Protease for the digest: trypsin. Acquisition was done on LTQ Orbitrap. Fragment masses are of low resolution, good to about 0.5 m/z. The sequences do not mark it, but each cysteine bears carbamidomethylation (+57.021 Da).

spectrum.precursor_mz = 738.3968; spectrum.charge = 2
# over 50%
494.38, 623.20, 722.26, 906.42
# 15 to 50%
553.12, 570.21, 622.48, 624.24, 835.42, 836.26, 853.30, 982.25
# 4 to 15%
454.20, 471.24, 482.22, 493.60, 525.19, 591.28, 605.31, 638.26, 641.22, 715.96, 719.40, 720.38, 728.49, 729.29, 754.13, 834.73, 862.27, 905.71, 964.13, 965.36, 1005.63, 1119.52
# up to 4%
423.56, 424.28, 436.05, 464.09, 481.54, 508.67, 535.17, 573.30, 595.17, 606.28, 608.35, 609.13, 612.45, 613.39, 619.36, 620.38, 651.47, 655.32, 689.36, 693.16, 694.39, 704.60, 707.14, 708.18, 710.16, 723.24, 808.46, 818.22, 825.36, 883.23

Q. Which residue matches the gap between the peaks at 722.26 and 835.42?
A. Observed 113.16, residue mass 113.08, matched to leucine or isoleucine (L/I).

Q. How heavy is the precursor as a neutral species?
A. Neutral mass: 1474.779 Da; formula: (m/z − 1.00728) × 2.

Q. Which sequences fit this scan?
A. VGAENVAIVEPSER(+6.02)
Match confidence: high, 99%
Alternatives: -

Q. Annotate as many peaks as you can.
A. 623.20: y5 | 722.26: y6 | 835.42: y7 | 906.42: y8 | 1005.63: y9 | 1119.52: y10 | 471.24: b5 | 570.21: b6 | 641.22: b7 | 853.30: b9 | 553.12: b6-NH3 | 965.36: b10-NH3 | 825.36: a9 | 494.38: y9-H2O++ or y4 | 723.24: y6 isotope | 836.26: y7 isotope

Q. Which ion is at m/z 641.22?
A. m/z 641.22 is due to b7, that is, the first 7 residues (VGAENVA), charge 1+.

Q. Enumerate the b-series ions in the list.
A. b5, b6, b7 and b9.